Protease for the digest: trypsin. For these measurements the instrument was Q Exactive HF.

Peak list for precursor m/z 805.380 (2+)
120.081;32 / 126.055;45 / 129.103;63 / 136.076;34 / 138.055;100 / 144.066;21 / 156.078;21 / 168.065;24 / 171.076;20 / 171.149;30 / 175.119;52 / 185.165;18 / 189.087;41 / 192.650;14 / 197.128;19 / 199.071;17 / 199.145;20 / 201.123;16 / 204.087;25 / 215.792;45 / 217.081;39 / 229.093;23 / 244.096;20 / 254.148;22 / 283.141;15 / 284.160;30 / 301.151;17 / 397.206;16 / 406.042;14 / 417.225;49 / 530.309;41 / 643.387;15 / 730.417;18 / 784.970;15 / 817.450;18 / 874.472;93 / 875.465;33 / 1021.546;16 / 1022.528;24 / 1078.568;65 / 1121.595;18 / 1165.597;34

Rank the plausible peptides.
SENNSGFGSSLLGGGAR
Match confidence: 99%

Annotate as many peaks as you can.
imm F at 120.081; y1 at 175.119; a2 at 189.087; b2-H2O at 199.071; SL internal at 201.123; b2 at 217.081; NN internal at 229.093; y5 at 417.225; y6 at 530.309; y7 at 643.387; y8 at 730.417; y9 at 817.450; y10 at 874.472; y11 at 1021.546; y12 at 1078.568; y13 at 1165.597

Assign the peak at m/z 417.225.
For m/z 417.225, the assignment is y5: the last 5 residues (GGGAR), charge 1+.